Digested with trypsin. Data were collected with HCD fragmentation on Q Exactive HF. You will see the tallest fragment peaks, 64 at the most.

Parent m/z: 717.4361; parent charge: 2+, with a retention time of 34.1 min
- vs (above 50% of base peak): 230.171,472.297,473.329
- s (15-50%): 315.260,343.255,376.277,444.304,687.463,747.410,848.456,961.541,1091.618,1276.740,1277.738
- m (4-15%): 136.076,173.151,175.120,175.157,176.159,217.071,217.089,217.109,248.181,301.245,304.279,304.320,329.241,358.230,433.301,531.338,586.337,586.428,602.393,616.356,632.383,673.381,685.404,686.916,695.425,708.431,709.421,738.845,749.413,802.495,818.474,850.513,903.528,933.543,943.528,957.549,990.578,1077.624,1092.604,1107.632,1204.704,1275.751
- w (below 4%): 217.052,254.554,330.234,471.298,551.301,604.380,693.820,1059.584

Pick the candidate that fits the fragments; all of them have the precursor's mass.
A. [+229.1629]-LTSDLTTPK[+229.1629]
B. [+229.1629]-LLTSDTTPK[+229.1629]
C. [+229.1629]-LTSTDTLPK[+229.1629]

The answer is [+229.1629]-LTSTDTLPK[+229.1629], option C.

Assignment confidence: 99%
Peak identities: whole tag = 230.171; a(1) = 315.260; b(1) = 343.255; y(1) = 376.277; b(2) = 444.304; y(2) = 473.329; b(3) = 531.338; b(4) = 632.383; y(4) = 687.463; precursor-H2O^2 = 708.431; b(5) = 747.410; y(5) = 802.495; b(6) = 848.456; y(6) = 903.528; a(7) = 933.543; b(7)-H2O = 943.528; b(7) = 961.541; y(7) = 990.578; y(8) = 1091.618